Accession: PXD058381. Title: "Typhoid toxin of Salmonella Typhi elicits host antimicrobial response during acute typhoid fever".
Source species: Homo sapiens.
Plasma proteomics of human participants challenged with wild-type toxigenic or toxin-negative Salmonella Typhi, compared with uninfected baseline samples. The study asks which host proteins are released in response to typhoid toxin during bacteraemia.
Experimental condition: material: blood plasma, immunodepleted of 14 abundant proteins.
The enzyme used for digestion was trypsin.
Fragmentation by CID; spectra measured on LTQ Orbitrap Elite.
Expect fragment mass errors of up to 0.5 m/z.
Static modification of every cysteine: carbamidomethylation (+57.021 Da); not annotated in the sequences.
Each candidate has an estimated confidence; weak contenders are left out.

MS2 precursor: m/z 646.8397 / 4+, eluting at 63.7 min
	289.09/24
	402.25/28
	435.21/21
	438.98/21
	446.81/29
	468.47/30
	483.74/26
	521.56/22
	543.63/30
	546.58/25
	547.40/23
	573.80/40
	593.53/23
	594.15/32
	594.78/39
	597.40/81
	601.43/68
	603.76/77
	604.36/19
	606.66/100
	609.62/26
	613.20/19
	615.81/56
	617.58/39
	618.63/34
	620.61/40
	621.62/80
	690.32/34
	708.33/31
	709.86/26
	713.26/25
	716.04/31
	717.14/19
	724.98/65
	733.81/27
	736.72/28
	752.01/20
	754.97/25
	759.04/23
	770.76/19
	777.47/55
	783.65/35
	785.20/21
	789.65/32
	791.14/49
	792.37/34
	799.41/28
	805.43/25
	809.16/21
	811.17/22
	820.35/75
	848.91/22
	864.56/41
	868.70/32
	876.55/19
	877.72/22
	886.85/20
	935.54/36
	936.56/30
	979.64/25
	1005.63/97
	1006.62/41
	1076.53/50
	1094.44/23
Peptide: none found